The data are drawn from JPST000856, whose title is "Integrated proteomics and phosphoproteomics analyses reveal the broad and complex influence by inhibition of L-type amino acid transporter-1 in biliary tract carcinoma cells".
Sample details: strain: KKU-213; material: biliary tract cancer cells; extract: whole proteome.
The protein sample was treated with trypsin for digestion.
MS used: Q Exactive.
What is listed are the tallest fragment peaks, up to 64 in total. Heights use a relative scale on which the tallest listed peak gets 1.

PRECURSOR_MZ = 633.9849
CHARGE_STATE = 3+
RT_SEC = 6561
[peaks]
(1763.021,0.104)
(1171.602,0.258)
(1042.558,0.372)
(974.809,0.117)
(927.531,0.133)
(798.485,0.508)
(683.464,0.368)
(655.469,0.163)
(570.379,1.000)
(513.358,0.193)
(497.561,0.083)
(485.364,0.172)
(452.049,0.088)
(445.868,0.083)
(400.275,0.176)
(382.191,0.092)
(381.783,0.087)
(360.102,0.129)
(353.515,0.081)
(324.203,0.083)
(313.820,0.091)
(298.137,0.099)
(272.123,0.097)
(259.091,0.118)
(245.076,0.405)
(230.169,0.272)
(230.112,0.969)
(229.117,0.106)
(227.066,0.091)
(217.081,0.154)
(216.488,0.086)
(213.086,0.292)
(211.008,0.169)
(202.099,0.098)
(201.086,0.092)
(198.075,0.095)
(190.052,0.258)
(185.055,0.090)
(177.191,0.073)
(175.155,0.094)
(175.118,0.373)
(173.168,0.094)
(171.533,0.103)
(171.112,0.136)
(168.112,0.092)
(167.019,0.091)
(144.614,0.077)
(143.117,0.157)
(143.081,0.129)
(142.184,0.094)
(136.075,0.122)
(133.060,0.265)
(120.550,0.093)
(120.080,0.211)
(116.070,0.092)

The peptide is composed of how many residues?
Number of residues: 16.

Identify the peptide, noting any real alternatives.
(tmt)-LGLGIDEDEVAAEEPN, 0.99

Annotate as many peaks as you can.
570.379 is b(4); 230.112 is y(2); 798.485 is b(6); 245.076 is DE internal; 1042.558 is b(8); 683.464 is b(5); 213.086 is y(2)-NH3; 230.169 is intact tag; 133.060 is y(1); 1171.602 is b(9); 513.358 is b(3); 400.275 is b(2); 485.364 is a(3); 655.469 is a(5); 143.117 is GL-CO internal; 217.081 is DE-CO internal; 171.112 is GL internal; 927.531 is b(7); 360.102 is DED internal; 143.081 is AA internal; 259.091 is EE internal; 229.117 is ID internal; 272.123 is AAE internal; 201.086 is AE internal; 227.066 is DE-H2O internal

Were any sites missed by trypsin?
The peptide contains none.